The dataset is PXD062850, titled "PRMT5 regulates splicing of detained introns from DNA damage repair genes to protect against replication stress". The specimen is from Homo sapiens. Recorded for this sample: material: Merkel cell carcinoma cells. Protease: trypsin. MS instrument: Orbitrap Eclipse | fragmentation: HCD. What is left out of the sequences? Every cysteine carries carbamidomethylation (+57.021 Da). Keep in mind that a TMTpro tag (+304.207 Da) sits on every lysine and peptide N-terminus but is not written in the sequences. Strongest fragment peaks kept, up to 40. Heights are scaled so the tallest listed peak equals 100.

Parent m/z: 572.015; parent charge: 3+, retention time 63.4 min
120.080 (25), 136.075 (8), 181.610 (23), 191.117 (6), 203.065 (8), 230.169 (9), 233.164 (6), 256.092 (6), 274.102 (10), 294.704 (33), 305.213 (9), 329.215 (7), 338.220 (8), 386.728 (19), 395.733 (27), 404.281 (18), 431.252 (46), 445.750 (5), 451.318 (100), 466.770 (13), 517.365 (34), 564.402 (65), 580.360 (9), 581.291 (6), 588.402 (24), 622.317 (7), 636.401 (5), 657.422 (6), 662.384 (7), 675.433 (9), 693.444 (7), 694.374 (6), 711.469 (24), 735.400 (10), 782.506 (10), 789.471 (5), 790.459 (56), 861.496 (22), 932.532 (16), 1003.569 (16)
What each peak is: y1+ at 451.318 | y2+ at 564.402 | y3+ at 711.469 | y4+ at 782.506 | b1+ at 404.281 | b2+ at 517.365 | b3+ at 588.402 | b4+ at 675.433 | b5+ at 790.459 | b6+ at 861.496 | b7+ at 932.532 | b8+ at 1003.569 | b4-H2O+ at 657.422 | SD internal at 203.065 | ASD-H2O internal at 256.092 | ASD internal at 274.102 | F immonium at 120.080 | whole tag at 305.213
Leading candidate: VLASDAAAFLK
How sure: near certain
Modified residues: only the fixed ones | Elemental formula: C67[13C]14H134N14[15N]4O21 | Matched intensity: 63% | Bonds covered: 10 of 10 | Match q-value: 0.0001 | Protein: Epidermal growth factor receptor substrate 15 (EPS15, P42566) | Order taken from the database: none